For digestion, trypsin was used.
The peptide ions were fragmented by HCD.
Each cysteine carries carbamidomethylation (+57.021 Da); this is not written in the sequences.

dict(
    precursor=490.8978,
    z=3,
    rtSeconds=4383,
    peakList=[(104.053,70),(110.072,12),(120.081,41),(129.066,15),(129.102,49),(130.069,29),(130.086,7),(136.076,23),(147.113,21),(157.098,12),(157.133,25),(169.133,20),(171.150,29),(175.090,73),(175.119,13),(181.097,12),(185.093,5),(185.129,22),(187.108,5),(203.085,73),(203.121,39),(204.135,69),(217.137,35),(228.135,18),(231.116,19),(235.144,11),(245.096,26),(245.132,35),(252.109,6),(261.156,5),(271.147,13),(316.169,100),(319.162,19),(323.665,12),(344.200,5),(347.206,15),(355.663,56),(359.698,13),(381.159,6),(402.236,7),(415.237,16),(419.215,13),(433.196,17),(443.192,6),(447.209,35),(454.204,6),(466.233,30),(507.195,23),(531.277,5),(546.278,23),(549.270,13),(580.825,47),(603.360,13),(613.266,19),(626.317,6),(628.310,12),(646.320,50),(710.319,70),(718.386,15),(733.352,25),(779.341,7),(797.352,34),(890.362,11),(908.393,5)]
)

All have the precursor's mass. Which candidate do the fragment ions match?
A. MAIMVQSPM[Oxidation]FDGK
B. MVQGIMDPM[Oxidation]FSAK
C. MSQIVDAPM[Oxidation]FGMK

Candidate A. How many b and y ions match? 12 for A, 2 for B and 1 for C.

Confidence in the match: 99%
Fragment annotation: {"b3": 316.169, "a2": 175.090, "b2": 203.085, "y6": 710.319, "imm. M": 104.053, "y2": 204.135, "y6^2+": 355.663, "y6-CH4SO": 646.320, "y1-H2O": 129.102, "imm. F": 120.081, "int MV-CO": 203.121, "b4": 447.209, "int IM-CO": 217.137, "int IM": 245.132, "y7": 797.352, "y4": 466.233, "int PM[Oxidation]": 245.096, "int AI-CO": 157.133, "y7-CH4SO": 733.352, "b5": 546.278, "int PM[Oxidation]FD": 507.195, "int AI": 185.129, "y1": 147.113, "y3": 319.162, "y5": 613.266, "int MV": 231.116, "int VQ": 228.135, "int AIMV": 415.237, "y5-CH4SO": 549.270, "a4": 419.215, "y6-CH4SO^2+": 323.665, "int SP-CO": 157.098, "y1-NH3": 130.086, "y7-H2O": 779.341, "y8-H2O^2+": 454.204, "y2-NH3": 187.108, "int IMV": 344.200, "int SP": 185.093}